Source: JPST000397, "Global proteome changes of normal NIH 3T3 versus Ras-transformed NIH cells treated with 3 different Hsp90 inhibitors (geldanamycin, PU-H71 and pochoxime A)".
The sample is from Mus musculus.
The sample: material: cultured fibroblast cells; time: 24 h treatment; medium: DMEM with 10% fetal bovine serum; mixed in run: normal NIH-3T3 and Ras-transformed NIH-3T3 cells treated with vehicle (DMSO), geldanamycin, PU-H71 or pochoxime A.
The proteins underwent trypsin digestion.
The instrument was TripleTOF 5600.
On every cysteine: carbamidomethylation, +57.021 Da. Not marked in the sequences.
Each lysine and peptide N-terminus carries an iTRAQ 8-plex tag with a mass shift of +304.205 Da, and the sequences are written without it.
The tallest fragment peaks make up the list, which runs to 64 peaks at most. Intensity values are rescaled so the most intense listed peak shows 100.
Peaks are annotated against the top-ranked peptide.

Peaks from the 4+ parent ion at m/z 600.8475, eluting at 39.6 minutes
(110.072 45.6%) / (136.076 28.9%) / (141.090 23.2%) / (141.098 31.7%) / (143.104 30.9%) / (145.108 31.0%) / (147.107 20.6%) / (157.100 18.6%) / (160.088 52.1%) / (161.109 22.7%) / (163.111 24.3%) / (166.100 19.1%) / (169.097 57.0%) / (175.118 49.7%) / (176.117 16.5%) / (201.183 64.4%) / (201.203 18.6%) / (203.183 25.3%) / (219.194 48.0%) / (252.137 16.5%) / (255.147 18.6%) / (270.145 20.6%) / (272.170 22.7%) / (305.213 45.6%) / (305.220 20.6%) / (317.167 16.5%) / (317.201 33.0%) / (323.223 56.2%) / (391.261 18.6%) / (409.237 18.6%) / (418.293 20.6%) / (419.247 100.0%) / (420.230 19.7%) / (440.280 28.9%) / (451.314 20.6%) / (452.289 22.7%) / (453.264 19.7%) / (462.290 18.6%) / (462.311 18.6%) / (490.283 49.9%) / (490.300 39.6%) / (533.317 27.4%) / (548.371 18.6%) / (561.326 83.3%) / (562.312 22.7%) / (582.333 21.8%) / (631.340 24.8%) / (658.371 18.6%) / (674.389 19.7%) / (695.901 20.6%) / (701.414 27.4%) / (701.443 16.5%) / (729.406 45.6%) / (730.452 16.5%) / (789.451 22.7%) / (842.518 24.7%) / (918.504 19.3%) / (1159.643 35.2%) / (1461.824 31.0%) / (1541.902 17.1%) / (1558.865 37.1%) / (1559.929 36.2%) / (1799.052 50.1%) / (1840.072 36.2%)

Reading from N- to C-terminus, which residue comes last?
R, arginine.

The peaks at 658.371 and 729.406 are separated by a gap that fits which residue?
They sit 71.035 apart, and that matches alanine (A) (residue mass 71.037).

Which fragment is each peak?
561.326 (b3), 175.118 (y1), 110.072 (imm H), 305.213 (tag ion), 729.406 (b5), 490.300 (b2), 1558.865 (y14), 1840.072 (y17), 1159.643 (y10-NH3), 1461.824 (y13), 842.518 (b6), 272.170 (y2), 789.451 (y6-NH3), 270.145 (PAT internal), 695.901 (y12(2+)), 918.504 (y7-NH3), 409.237 (y3), 658.371 (b4), 255.147 (y2-NH3), 391.261 (a1), 462.290 (a2)

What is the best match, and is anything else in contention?
NAAPALPATLGALEQLRHPR
Match confidence: 0.99
Alternatives: nothing close

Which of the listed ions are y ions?
y1, y2, y3, y12, y13, y14 and y17.

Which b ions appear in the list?
b2, b3, b4, b5 and b6.

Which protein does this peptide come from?
Procollagen galactosyltransferase 1 (Colgalt1, Q8K297), residues 57 to 76.